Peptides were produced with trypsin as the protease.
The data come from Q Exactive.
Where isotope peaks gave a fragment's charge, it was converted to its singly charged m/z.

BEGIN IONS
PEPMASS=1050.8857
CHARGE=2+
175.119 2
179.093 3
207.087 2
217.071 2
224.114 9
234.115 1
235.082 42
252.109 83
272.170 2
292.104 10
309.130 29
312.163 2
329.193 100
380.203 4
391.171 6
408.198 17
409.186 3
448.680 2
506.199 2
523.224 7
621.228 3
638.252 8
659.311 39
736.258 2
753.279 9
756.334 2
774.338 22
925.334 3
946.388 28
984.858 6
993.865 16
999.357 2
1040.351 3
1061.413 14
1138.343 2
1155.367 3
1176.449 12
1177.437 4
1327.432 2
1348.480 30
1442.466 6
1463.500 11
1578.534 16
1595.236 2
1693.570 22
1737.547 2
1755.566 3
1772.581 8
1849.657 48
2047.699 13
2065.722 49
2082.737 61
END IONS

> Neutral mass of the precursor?
(m/z − 1.00728) × 2 = 2099.757 Da.

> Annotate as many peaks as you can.
m/z 175.12: y1+ +R
m/z 272.17: y2+ +P
m/z 329.19: y3+ +G
m/z 659.31: y7+
m/z 774.34: y8+ +D
m/z 946.39: y10+ +GD
m/z 1061.41: y11+ +D
m/z 1176.45: y12+ +D
m/z 1348.48: y14+ +GD
m/z 1463.50: y15+ +D
m/z 1578.53: y16+ +D
m/z 1693.57: y17+ +D
m/z 1849.66: y19+ +GV
m/z 993.87: y20++ +H
m/z 252.11: b2+ +NH
m/z 309.13: b3+ +G
m/z 408.20: b4+ +V
m/z 523.22: b5+ +D
m/z 638.25: b6+ +D
m/z 753.28: b7+ +D
m/z 925.33: b9+ +GD
m/z 1040.35: b10+ +D
m/z 1155.37: b11+ +D
m/z 1327.43: b13+ +GD
m/z 1442.47: b14+ +D
m/z 1772.58: b18+
m/z 312.16: y3-NH3+
m/z 756.33: y8-H2O+
m/z 984.86: y20-H2O++
m/z 235.08: b2-NH3+
m/z 292.10: b3-NH3+
m/z 391.17: b4-NH3+
m/z 506.20: b5-NH3+
m/z 621.23: b6-NH3+
m/z 736.26: b7-NH3+
m/z 1138.34: b11-NH3+
m/z 1755.57: b18-NH3+
m/z 224.11: a2+
m/z 380.20: a4+

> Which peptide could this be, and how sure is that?
NHGVDDDGDDDGDDGGTDGPR
Est. probability: 0.99
Alternatives: none

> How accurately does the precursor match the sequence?
Compared with the calculated m/z (1050.8841), the error amounts to +1.5 ppm.